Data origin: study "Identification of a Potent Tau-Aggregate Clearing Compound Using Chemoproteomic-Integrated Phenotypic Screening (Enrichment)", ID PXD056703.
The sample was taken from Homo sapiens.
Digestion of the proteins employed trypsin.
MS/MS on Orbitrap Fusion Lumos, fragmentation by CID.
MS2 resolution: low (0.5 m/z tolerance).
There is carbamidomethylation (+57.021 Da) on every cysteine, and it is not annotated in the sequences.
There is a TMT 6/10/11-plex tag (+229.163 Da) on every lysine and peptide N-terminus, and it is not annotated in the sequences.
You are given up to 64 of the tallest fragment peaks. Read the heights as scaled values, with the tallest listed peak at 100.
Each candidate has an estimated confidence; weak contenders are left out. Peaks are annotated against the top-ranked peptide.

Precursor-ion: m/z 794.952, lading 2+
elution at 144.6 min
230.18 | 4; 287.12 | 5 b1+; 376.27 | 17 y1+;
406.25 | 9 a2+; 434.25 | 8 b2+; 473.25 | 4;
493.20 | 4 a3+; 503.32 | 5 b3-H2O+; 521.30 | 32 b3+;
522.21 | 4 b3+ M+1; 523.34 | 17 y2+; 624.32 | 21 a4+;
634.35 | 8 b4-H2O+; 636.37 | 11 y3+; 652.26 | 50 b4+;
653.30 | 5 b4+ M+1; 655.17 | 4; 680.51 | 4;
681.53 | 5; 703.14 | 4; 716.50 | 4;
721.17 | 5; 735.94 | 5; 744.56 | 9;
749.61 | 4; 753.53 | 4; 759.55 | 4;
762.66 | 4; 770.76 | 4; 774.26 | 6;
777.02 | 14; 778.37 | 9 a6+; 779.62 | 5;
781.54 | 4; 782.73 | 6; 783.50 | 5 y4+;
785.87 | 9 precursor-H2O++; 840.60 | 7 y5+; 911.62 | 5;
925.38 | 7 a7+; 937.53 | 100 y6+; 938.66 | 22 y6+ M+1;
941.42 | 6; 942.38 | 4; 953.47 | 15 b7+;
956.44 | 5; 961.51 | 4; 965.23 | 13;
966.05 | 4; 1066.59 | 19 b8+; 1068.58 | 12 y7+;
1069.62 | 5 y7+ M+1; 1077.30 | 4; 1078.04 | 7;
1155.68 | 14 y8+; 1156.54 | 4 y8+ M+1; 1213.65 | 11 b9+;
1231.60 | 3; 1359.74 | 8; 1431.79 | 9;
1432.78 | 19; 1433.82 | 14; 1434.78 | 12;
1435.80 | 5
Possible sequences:
- GFSMPGFLFK [99%]
Modifications: only the fixed ones; Chemical formula: C72[13C]8H119N13[15N]2O16S; Calculated mass: 1587.8889 Da; Intensity explained: 66%; Bonds covered: 9 of 9; From protein: Triple functional domain protein (TRIO, O75962); Position in protein: 2206-2215; Protein's organism: Homo sapiens; Neutral mass: 1587.889 Da; Stretches of unproven order: none